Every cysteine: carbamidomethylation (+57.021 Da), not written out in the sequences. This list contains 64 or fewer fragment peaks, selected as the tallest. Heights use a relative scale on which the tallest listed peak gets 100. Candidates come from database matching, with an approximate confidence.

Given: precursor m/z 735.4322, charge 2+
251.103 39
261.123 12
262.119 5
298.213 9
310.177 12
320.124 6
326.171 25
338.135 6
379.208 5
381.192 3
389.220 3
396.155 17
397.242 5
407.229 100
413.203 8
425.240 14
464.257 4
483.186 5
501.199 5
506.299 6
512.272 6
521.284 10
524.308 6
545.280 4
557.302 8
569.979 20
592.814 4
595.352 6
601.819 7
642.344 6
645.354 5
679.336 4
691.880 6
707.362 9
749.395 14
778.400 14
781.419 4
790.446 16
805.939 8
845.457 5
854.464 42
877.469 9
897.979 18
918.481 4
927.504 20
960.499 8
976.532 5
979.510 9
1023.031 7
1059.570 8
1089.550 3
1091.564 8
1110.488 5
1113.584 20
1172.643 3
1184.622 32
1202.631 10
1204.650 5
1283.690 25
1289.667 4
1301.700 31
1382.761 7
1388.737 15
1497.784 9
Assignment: LALLVDSIAGLQEK [90%]
PTMs: none; Elemental formula: C66H116N16O21; Theoretical neutral mass: 1468.8501 Da; Cleavages seen: 5 of 13; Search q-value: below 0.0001; From protein: Mixed type I polyketide synthase-peptide synthetase (MXAN_3933, Q1D5G0); Residues: 2421-2434; Measured neutral mass: 1468.850 Da; Order taken from the database: L1-L3, S7-I8, A9-K14
Peak annotations: {"y6+": 645.354, "y8+": 845.457, "y9+": 960.499, "y10+": 1059.570, "y11+": 1172.643, "b3+": 298.213, "y5-NH3+": 557.302, "y10-H2O++": 521.284}

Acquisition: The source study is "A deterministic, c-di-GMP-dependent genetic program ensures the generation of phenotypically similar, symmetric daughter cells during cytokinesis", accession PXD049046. The sample analysed here came from Myxococcus xanthus. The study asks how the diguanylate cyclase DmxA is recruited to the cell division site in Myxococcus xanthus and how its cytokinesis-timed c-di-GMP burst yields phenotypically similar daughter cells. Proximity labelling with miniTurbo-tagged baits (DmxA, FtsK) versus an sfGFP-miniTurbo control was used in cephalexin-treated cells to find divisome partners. Recorded for this sample: material: cells; treatment: biotin 100 µM and cephalexin 35 µg/ml; time: 4 h; medium: 1% CTT liquid medium; extract: streptavidin enrichment of biotinylated proteins, on-bead tryptic digest. Digestion: trypsin. Instrument used: Orbitrap Exploris 480. Fragmentation used: HCD.